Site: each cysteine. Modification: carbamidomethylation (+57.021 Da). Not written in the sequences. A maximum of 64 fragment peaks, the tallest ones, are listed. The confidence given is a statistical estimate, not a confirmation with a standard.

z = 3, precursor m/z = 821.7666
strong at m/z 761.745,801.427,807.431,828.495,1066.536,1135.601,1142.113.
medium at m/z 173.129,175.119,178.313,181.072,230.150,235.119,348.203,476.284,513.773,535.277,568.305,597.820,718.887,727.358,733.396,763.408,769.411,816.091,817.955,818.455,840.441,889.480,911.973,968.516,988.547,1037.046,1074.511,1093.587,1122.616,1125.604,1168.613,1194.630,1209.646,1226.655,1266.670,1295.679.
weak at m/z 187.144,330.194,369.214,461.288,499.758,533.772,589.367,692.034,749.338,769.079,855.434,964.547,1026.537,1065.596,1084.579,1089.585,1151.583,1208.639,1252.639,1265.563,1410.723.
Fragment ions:
y6: 727.36
y7 +L: 840.44
y9 +PE: 1066.54
y9 2+: 533.77
y10 +K: 1194.63
y10 2+: 597.82
y11 +T: 1295.68
y13 2+ +AV: 733.40
y15 2+ +ED: 855.43
y16 2+ +L: 911.97
y17 2+ +L: 968.52
y18 2+ +H: 1037.05
y19 2+ +L: 1093.59
y20 2+ +P: 1142.11
y20 3+: 761.75
b1 +[Carbamyl]-H: 181.07
b8 2+: 499.76
b9 2+ +A: 535.28
b10 +V: 1168.61
y19-H2O 2+: 1084.58
precursor-NH3 3+: 816.09
TK internal: 230.15
PLH internal: 348.20
PLHL internal: 461.29
Assignment: [Carbamyl]-HPLHLLEDAVTKPELRPCPTP
How sure: moderate

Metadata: Sample source (organism): Homo sapiens. The sample: method: Orbitrap Fusion Lumos, trypsin digest, EThcD. The enzyme used for digestion was trypsin. MS2 fragmentation method: HCD.